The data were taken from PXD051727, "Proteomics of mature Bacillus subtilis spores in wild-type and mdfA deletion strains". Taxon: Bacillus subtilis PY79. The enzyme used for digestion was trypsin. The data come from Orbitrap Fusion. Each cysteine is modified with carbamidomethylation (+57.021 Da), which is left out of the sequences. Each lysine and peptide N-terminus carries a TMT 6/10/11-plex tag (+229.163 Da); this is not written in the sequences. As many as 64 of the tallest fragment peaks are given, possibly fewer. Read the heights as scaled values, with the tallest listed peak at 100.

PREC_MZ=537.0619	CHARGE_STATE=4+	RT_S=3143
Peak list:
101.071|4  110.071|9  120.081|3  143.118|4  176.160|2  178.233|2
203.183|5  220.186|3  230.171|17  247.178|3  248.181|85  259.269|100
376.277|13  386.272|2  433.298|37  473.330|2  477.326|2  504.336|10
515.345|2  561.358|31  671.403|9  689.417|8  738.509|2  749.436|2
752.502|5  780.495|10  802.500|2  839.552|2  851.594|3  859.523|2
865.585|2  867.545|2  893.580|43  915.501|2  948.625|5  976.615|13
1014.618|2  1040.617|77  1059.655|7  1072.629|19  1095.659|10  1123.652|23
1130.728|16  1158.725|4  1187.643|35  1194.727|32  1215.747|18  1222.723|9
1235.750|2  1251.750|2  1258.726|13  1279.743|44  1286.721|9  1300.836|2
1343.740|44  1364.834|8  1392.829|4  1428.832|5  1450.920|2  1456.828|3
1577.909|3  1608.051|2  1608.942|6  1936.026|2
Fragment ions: 376.277: y1+ +K, 433.298: y2+ +G, 504.336: y3+ +A, 561.358: y4+ +G, 689.417: y5+ +Q, 802.500: y6+ +L, 859.523: y7+ +G, 386.272: b1+ +R, 780.495: b5+, 893.580: b6+ +I, 1040.617: b7+ +M(ox), 1187.643: b8+ +M(ox), 1286.721: b9+ +V, 1343.740: b10+ +G, 1456.828: b11+ +L, 976.615: b7-CH4SO+, 1123.652: b8-CH4SO+, 1222.723: b9-CH4SO+, 1279.743: b10-CH4SO+, 1392.829: b11-CH4SO+, 1577.909: b13-CH4SO+, 752.502: a5+, 865.585: a6+, 1258.726: a9+, 1428.832: a11+, 101.071: Q immonium, 230.171: cleaved tag
ID: RPPTVIM(ox)M(ox)VGLQGAGK
Conf.: 99%
Monoisotopic mass: 2144.2215 Da
Error: -1.4 ppm
Share of listed intensity explained: 55%
Organism: Bacillus subtilis
Residues the ladder does not order: P2-V5